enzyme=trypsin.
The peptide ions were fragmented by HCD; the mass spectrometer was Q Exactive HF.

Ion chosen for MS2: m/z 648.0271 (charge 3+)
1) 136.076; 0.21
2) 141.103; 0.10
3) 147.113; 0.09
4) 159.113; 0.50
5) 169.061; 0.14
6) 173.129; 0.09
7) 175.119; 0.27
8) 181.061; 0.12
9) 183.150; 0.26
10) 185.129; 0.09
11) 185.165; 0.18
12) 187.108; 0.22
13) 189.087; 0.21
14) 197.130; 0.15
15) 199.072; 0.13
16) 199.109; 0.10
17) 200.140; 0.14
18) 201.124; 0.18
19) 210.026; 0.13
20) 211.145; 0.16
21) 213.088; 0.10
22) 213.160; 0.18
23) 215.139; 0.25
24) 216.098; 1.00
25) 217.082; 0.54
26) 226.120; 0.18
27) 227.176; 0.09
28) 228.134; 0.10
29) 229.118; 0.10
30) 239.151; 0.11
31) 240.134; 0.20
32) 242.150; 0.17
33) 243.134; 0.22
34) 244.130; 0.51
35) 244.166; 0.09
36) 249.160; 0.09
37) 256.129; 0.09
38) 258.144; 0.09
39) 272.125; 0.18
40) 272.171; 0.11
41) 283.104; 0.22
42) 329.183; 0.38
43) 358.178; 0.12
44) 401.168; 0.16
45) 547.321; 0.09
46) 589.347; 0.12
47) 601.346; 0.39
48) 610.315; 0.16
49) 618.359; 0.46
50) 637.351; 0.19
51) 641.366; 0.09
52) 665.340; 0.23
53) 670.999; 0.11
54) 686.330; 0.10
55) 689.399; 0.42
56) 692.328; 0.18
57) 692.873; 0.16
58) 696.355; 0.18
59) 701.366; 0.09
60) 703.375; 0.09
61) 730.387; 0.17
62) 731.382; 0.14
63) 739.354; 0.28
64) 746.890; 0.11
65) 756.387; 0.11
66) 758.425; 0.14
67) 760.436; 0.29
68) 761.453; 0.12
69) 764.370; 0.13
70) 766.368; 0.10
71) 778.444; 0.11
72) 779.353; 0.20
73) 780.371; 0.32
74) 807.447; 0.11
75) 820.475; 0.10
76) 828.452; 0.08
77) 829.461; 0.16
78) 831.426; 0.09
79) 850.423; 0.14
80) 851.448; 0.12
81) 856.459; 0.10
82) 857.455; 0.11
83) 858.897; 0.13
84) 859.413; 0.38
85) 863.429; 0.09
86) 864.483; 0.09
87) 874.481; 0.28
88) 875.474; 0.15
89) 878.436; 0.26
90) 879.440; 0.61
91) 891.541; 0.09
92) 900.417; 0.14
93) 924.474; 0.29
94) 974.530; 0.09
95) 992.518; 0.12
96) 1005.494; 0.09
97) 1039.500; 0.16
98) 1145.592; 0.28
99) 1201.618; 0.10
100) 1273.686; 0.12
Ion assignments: 175.119 = y(1), 547.321 = y(5), 618.359 = y(6), 689.399 = y(7), 760.436 = y(8), 874.481 = y(9), 1145.592 = y(12), 1273.686 = y(13), 637.351 = y(13)^2, 807.447 = y(16)^2, 216.098 = b(2), 329.183 = b(3), 856.459 = y(9)-H2O, 857.455 = y(9)-NH3, 692.873 = y(14)-NH3^2, 199.072 = b(2)-NH3, 875.474 = b(18)-H2O^2, 226.120 = internal AAT-H2O, 244.130 = internal AAT, 272.125 = internal GDV
Leading candidate: SQIVLQKGDVNAAATALSR
How sure: near certain, 99%
Other candidates: none close
Mods: none | Elemental formula: C82H144N26O28 | Theoretical neutral mass: 1941.0643 Da | Precursor mass error: -2.5 ppm | Order not shown by the fragments: S1-Q2, V4-Q6, G8-V10, T15-S18